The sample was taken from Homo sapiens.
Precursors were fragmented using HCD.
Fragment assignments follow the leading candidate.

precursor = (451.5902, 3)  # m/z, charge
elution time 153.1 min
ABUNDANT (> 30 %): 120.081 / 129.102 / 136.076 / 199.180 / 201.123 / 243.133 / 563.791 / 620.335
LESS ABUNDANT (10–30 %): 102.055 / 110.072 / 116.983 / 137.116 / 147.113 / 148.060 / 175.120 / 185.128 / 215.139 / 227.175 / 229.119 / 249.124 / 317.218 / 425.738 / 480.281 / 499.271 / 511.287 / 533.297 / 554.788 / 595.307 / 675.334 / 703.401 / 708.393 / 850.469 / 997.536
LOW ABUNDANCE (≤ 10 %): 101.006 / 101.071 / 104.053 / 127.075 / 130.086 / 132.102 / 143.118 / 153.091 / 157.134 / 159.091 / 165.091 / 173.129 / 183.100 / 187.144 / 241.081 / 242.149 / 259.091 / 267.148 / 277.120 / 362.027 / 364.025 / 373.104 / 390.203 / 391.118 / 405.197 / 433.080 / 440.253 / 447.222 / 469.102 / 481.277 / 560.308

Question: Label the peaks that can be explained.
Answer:
102.06	imm(E)
120.08	imm(F)
148.06	y1
199.18	a2
227.18	b2
259.09	y2-H2O
267.15	y4^2
390.20	int. LEF
405.20	y3
425.74	y7^2
499.27	y8^2
533.30	y4
554.79	y9-H2O^2
563.79	y9^2
620.34	y10^2
703.40	y6
850.47	y7
997.54	y8

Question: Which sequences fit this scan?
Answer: ILEFFGLKKEE, probability 99%

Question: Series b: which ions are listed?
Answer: b2.